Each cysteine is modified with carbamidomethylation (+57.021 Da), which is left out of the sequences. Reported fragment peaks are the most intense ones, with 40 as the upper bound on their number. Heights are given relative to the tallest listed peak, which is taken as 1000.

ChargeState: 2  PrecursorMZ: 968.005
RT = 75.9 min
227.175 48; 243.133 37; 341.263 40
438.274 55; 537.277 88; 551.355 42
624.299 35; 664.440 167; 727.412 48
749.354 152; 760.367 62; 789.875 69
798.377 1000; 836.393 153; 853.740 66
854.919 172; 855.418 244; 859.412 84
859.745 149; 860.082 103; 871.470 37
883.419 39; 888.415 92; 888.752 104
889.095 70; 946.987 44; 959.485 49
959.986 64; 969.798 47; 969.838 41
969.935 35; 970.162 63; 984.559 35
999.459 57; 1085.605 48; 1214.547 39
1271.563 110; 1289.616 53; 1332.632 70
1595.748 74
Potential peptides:
1. LIIPNIGTNYSPDTGFGR, probability 99%
PTMs: none; Chemical formula: C87H135N23O27; Explained intensity: 63%; Bond coverage: 9 of 17; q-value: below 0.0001; Measured neutral mass: 1933.995 Da
Explained peaks: 537.277 = y5 | 749.354 = y7 | 836.393 = y8 | 999.459 = y9 | 1214.547 = y11 | 1271.563 = y12 | 1595.748 = y15 | 798.377 = y15(2+) | 854.919 = y16(2+) | 227.175 = b2 | 551.355 = b5 | 664.440 = b6 | 959.485 = parent-NH3(2+) | 438.274 = internal IIPN | 855.418 = y16(2+) isotope | 959.986 = parent-NH3(2+) isotope

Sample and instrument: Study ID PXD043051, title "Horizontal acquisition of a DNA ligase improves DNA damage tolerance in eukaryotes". Sample origin: Adineta vaga. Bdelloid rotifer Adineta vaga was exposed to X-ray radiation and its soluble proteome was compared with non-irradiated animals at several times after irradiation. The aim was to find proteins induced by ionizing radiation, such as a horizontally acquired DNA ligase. Conditions of this sample: material: whole animal soluble protein extract. The protease used was trypsin. Spectra from timsTOF Pro.